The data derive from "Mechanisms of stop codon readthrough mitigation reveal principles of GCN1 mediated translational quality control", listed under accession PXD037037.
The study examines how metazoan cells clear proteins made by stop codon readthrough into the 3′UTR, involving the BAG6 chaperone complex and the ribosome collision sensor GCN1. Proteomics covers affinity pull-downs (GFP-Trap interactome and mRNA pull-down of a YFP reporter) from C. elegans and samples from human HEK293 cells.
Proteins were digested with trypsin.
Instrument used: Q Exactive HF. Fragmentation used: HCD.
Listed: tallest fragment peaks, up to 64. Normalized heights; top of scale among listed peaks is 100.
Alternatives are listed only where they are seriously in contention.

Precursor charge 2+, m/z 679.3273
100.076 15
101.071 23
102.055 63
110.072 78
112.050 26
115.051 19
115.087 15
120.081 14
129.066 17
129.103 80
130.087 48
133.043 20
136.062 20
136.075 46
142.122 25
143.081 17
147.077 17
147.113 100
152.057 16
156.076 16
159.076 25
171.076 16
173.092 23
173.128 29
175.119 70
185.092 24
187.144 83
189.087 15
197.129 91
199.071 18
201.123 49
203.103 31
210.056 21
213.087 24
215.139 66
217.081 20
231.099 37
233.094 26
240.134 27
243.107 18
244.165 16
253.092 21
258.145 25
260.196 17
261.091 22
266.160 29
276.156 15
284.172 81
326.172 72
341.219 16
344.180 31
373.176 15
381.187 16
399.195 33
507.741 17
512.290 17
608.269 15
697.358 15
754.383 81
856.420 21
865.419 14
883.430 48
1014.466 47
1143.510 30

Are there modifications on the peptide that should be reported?
Nope.

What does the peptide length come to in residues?
Residue count: 12.

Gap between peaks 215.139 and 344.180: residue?
Gap of 129.041 observed, consistent with residue mass 129.043 for glutamate (E).

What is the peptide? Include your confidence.
LTEMEGGQIDHK - 0.99

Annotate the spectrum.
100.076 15 ?
101.071 23 immonium Q
102.055 63 immonium E
110.072 78 immonium H
112.050 26 ?
115.051 19 internal GG
115.087 15 ?
120.081 14 ?
129.066 17 ?
129.103 80 y1-H2O
130.087 48 y1-NH3
133.043 20 ?
136.062 20 ?
136.075 46 ?
142.122 25 ?
143.081 17 ?
147.077 17 ?
147.113 100 y1
152.057 16 ?
156.076 16 ?
159.076 25 ?
171.076 16 ?
173.092 23 ?
173.128 29 ?
175.119 70 ?
185.092 24 ?
187.144 83 a2
189.087 15 ?
197.129 91 b2-H2O
199.071 18 ?
201.123 49 ?
203.103 31 internal TE-CO
210.056 21 ?
213.087 24 internal TE-H2O
215.139 66 b2
217.081 20 ?
231.099 37 internal TE
233.094 26 internal EM-CO
240.134 27 ?
243.107 18 internal GGQ
244.165 16 ?
253.092 21 internal DH
258.145 25 ?
260.196 17 ?
261.091 22 internal EM
266.160 29 y2-H2O
276.156 15 ?
284.172 81 y2
326.172 72 b3-H2O
341.219 16 ?
344.180 31 b3
373.176 15 ?
381.187 16 y3-H2O
399.195 33 y3
507.741 17 y9(2+)
512.290 17 y4
608.269 15 ?
697.358 15 y6
754.383 81 y7
856.420 21 ?
865.419 14 y8-H2O
883.430 48 y8
1014.466 47 y9
1143.510 30 y10

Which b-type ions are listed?
b2 and b3.

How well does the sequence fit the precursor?
Expected m/z 679.3245; deviation +4.2 ppm.

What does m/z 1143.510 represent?
Peak at m/z 1143.510, assigned y10: the last 10 residues (EMEGGQIDHK), charge 1+.